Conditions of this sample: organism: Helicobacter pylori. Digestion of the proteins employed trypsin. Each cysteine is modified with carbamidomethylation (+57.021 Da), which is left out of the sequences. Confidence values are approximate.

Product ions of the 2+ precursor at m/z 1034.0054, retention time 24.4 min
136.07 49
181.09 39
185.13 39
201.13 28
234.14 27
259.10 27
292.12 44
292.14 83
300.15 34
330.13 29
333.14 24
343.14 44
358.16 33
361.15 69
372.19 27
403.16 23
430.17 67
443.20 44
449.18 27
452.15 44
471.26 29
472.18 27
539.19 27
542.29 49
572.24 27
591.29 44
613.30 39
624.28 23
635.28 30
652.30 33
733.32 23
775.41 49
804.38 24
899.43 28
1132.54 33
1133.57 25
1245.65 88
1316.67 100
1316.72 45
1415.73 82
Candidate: YQCSIVAIEEVALEEVSK
Confidence: fairly confident
Chemical formula: C90H147N21O32S
Error: -13.5 ppm
Residues the ladder does not order: Y1-C3, I8-V11, A12-L13, E14-V16, S17-K18
Labelled peaks:
immonium Y	136.07
y2	234.14
internal CSI-H2O	343.14
internal EEV	358.16
internal CSI	361.15
b3	452.15
b4	539.19
y5	591.29
b6-H2O	733.32
y7	775.41
b7-H2O	804.38
y11	1245.65
y12	1316.72
y13	1415.73